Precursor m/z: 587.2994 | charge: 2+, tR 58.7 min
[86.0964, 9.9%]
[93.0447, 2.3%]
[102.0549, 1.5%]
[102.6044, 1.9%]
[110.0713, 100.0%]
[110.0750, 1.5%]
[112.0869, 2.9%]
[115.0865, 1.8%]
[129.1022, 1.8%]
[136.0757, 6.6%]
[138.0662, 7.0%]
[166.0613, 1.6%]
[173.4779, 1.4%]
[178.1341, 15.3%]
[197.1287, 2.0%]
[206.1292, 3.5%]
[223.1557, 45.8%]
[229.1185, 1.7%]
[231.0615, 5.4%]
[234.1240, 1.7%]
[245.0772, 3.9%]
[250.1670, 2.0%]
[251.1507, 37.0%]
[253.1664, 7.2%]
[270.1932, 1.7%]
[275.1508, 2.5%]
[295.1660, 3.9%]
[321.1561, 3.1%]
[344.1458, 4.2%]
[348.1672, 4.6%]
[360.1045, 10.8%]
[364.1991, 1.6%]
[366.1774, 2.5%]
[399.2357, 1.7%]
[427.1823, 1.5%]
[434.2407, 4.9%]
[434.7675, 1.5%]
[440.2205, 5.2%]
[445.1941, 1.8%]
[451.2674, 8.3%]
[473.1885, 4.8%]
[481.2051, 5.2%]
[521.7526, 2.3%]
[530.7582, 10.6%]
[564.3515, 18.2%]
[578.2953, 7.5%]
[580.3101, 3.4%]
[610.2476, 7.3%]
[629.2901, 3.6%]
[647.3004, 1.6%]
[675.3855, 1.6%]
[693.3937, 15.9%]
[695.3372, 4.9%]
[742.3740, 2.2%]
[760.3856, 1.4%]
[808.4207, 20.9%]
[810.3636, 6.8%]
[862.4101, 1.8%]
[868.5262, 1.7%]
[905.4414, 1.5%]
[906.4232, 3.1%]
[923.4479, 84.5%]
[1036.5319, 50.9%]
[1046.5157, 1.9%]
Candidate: HLDDEIRYI - 0.99
Elemental formula: C52H80N14O17
Calculated mass: 1172.5826 Da
Precursor error: +1.4 ppm
Explained intensity: 83%
Cleavages seen: 8 of 8
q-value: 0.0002
Source protein: Acireductone dioxygenase (ADI1, Q9BV57)
Protein positions: 90-98
Observed mass: 1172.584 Da
Identified fragments:
mz,ion
295.1660,y2
451.2674,y3
564.3515,y4
693.3937,y5
808.4207,y6
923.4479,y7
1036.5319,y8
251.1507,b2
366.1774,b3
481.2051,b4
610.2476,b5
440.2205,b7(2+)
521.7526,b8(2+)
434.2407,y3-NH3
675.3855,y5-H2O
905.4414,y7-H2O
906.4232,y7-NH3
348.1672,b3-H2O
862.4101,b7-NH3
223.1557,a2
578.2953,precursor-H2O(2+)
229.1185,int. LD
231.0615,int. DD
245.0772,int. DE
270.1932,int. IR
344.1458,int. LDD
360.1045,int. DDE
399.2357,int. EIR
473.1885,int. LDDE
86.0964,immonium L/I
102.0549,immonium E
110.0713,immonium H
112.0869,immonium R-NH3
136.0757,immonium Y

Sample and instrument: Sample: Homo sapiens. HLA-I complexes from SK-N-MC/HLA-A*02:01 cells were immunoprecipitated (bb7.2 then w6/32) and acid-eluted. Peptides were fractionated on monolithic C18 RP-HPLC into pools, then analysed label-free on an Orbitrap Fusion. Recorded for this sample: run type: fraction series; strain: SK-N-MC expressing HLA-A*02:01; material: cells; health: Ewing sarcoma; treatment: interferon gamma; dose: 100 IU/mL; time: 24 h; extract: HLA class I peptides (bb7.2 immunoprecipitation); fraction: 1. Undigested sample; no protease applied. Measured on Orbitrap Fusion (HCD).